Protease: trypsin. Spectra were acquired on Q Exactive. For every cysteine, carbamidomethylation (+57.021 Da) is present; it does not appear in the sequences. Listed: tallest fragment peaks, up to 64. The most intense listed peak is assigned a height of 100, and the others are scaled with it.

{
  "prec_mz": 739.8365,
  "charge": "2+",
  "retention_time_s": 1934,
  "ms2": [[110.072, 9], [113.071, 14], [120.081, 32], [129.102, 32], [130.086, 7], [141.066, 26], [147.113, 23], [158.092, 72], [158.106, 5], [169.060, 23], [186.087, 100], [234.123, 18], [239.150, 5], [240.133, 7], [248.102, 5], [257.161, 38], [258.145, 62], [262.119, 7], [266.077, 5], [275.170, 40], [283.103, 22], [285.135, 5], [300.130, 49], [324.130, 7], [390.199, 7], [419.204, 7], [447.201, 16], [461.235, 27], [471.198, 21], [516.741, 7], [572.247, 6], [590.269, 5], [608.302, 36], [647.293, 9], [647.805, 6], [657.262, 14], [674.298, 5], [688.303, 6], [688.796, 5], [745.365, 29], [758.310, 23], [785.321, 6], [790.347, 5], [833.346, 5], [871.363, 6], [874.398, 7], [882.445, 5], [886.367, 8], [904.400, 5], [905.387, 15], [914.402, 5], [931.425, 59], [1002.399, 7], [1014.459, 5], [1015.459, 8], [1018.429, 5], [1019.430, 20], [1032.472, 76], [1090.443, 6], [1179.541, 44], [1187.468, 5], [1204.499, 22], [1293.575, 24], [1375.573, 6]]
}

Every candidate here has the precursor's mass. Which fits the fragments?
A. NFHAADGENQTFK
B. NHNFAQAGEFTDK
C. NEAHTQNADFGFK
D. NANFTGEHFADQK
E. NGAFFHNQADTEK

Option: D; peptide: NANFTGEHFADQK. How many b and y ions does each candidate match? 2 for A, 1 for B, 1 for C, 20 for D and 2 for E.

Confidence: 0.99
Peak identities: {"110.072": "H immonium", "120.081": "F immonium", "129.102": "y1-H2O", "130.086": "y1-NH3", "147.113": "y1", "158.092": "a2", "169.060": "b2-NH3", "186.087": "b2", "234.123": "int. NF-CO", "257.161": "y2-H2O", "258.145": "y2-NH3", "262.119": "int. NF", "275.170": "y2", "283.103": "b3-NH3", "285.135": "int. HF", "300.130": "b3", "324.130": "int. GEH", "390.199": "y3", "419.204": "a4", "447.201": "b4", "461.235": "y4", "471.198": "int. GEHF", "516.741": "y9(2+)", "590.269": "y10(2+)", "608.302": "y5", "647.293": "y11(2+)", "674.298": "y12-NH3(2+)", "745.365": "y6", "871.363": "b8", "874.398": "y7", "914.402": "y8-NH3", "931.425": "y8", "1014.459": "y9-H2O", "1015.459": "y9-NH3", "1018.429": "b9", "1032.472": "y9", "1179.541": "y10", "1187.468": "b11-NH3", "1204.499": "b11", "1293.575": "y11"}